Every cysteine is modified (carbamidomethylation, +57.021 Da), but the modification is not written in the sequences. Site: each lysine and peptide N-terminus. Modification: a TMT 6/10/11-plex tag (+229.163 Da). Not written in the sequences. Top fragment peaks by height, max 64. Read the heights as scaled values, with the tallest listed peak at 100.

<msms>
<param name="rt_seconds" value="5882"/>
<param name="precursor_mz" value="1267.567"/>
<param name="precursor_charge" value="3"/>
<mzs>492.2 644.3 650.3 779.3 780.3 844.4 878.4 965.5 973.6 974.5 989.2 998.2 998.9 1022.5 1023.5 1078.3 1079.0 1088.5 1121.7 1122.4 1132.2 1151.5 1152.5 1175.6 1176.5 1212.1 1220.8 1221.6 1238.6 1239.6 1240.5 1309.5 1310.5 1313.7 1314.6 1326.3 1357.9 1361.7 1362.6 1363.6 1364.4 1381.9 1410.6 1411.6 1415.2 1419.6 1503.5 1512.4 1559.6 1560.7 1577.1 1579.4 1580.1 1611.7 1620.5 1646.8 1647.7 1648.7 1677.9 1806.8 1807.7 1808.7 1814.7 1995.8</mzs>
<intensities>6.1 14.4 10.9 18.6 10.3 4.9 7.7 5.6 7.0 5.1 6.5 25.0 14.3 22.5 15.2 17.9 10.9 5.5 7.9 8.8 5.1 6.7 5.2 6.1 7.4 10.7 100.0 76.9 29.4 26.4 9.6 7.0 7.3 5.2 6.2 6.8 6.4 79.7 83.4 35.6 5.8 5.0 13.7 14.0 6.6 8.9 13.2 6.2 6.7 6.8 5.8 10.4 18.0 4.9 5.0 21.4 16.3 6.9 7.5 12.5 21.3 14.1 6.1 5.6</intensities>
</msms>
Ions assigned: y4 (492.2), b4 (644.3), y6 (650.3), y7 (779.3), y7 iso1 (780.3), b6 (844.4), y8 (878.4), y9 (965.5), b7 (973.6), b7 iso1 (974.5), y20++ (998.2), y10 (1022.5), y10 iso1 (1023.5), y21++ (1078.3), b8 (1088.5), y22++ (1121.7), y11 (1151.5), y11 iso1 (1152.5), b9 (1175.6), y24++ (1220.8), y12 (1238.6), y12 iso1 (1239.6), y13 (1309.5), y13 iso1 (1310.5), y26++ (1313.7), b11 (1361.7), b11 iso1 (1362.6), y14 (1410.6), y14 iso1 (1411.6), b13 (1559.6), b13 iso1 (1560.7), y31++ (1579.4), b14 (1646.8), b14 iso1 (1647.7), b15 (1806.8)
Sequence: SMPVSLEDSGEPTSCPATDAETASEGSVESASETR
Certainty: 99%
Calculated monoisotopic mass: 3799.6727 Da
Intensity explained: 65%
Protein: Death-inducer obliterator 1 (DIDO1, Q9BTC0)
Location: 88-122

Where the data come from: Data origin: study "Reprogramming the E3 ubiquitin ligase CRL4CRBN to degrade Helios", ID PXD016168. Organism of origin: Homo sapiens. The proteins had been digested by trypsin. How were the spectra acquired? On Orbitrap Fusion Lumos, using CID. Fragment tolerance: 0.5 m/z.